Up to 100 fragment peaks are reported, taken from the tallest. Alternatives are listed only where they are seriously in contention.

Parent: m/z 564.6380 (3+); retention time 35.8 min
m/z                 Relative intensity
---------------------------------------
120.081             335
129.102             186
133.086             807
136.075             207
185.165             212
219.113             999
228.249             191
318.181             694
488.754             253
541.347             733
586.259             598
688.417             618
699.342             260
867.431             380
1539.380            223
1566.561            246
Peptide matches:
- RADDQLPAHFGVLPR 90%
Theoretical neutral mass: 1690.8903 Da
Error: +1.1 ppm
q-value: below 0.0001
Order not fixed by the main ion series: R1-Q5, P7-A8, G11-R15
Interpreted peaks:
120.081  imm F
541.347  y5+
586.259  b5+
688.417  y6+
699.342  b6+
867.431  b8+

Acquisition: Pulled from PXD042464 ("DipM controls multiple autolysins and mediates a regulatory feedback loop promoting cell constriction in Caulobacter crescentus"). The analysed material came from Caulobacter vibrioides. Recorded for this sample: strain: NA1000 derivative; material: cells; extract: anti-FLAG co-immunoprecipitation after formaldehyde crosslinking. Proteolysis: trypsin. Which instrument and fragmentation? Q Exactive Plus and HCD.